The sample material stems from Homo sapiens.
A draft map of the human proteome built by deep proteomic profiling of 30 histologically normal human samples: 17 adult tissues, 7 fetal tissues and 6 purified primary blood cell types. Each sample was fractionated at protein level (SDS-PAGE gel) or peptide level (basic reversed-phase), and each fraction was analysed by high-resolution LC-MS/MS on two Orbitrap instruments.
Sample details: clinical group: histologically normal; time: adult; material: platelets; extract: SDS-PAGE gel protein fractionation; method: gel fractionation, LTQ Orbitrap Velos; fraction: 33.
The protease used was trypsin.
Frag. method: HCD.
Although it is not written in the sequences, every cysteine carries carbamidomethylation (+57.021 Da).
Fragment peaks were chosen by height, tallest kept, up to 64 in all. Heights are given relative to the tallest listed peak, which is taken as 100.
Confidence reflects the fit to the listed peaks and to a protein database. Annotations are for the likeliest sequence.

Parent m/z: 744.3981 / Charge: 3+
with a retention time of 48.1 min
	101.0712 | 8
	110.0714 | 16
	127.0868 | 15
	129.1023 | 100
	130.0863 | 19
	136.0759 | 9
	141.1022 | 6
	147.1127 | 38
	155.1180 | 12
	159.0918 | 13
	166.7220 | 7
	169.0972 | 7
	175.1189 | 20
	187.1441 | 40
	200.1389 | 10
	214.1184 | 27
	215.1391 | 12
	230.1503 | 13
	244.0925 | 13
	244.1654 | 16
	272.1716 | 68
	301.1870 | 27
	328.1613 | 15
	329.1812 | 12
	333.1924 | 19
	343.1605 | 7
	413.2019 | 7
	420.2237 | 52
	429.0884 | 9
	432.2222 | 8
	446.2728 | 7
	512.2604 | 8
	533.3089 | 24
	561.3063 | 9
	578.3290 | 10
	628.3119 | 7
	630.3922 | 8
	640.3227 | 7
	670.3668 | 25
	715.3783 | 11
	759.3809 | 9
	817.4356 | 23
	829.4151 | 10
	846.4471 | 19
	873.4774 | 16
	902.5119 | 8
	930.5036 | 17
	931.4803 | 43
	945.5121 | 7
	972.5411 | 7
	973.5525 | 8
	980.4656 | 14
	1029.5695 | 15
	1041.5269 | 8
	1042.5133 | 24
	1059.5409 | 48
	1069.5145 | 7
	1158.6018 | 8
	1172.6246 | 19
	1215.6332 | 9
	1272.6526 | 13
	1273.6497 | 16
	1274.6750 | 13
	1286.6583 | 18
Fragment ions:
* 147.11 = y1
* 333.19 = y2
* 420.22 = y3
* 533.31 = y4
* 670.37 = y5
* 817.44 = y6
* 931.48 = y7
* 1286.66 = y10
* 230.15 = b2
* 301.19 = b3
* 561.31 = b5
* 846.45 = b7
* 945.51 = b8
* 129.10 = y1-H2O
* 130.09 = y1-NH3
* 715.38 = b6-NH3
* 829.42 = b7-NH3
* 141.10 = internal AP-CO
* 169.10 = internal AP
* 214.12 = internal NV
* 328.16 = internal NVN
* 432.22 = internal PYK(carb)
* 512.26 = internal NFHI
* 759.38 = internal PYK(carb)NVN
* 101.07 = immonium Q
* 110.07 = immonium H
* 136.08 = immonium Y
* 159.09 = immonium W
First choice: KTAPYK(carb)NVNIQNFHISWK
Conf.: leaning
Other possibilities: (carb)-KTAPYKNVNIQNFHISWK (doubtful)
Too few site-determining ions to place the modification firmly.
Taxon: Homo sapiens; Precursor neutral mass: 2230.172 Da